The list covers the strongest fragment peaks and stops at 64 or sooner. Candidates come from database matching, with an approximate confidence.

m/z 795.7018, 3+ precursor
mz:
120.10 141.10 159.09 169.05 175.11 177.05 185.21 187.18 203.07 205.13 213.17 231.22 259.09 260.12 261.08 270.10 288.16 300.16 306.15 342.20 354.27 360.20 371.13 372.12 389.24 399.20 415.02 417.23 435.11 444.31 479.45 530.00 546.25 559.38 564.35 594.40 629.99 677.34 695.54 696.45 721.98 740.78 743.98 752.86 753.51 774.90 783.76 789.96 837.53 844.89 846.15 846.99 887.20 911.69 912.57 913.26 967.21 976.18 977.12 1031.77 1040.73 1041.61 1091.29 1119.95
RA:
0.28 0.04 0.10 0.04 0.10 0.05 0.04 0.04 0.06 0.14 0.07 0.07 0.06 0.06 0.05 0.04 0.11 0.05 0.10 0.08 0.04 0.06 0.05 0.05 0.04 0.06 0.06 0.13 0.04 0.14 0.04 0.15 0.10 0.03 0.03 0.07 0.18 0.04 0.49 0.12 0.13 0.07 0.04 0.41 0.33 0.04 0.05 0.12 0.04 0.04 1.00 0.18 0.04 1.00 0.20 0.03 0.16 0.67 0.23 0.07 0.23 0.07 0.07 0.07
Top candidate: FGTEEMWDMAETELRDAVVR
Certainty: almost certain
Other possibilities: none found
Mods: none | Elemental formula: C102H157N27O35S2 | Calculated monoisotopic mass: 2384.0777 Da | Error: +2.5 ppm | Explained intensity: 67% | Bond coverage: 14 of 19 | Measured neutral mass: 2384.084 Da | Order taken from the database: F1-G2, E13-R15, A17-V19
Annotated peaks:
- 846.15: y14^2
- 911.69: y15^2
- 976.18: y16^2
- 695.54: y12^2
- 752.86: y13^2
- 120.10: imm. F
- 1040.73: y17^2
- 629.99: y11^2
- 530.00: y9^2
- 205.13: b2
- 444.31: y4
- 417.23: b4-H2O
- 721.98: y18-H2O^3 or y18-NH3^3
- 789.96: p-H2O^3
- 288.16: b3-H2O
- 175.11: y1
- 306.15: b3
- 546.25: b5-H2O
- 159.09: imm. W
- 594.40: y10^2
- 177.05: a2
- 479.45: y8^2
- 677.34: b6-H2O
- 435.11: b4
- 559.38: y5

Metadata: The study's record names Rhizobium sp. Leaf68 and Sphingomonas sp. Leaf257. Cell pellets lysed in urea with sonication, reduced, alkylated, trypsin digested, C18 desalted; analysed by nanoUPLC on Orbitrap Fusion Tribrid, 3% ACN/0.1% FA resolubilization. Protein digestion was performed with trypsin. The measurements used Orbitrap Fusion as the mass spectrometer and HCD for fragmentation. Fragments were measured at unit resolution, so match them within 0.5 m/z.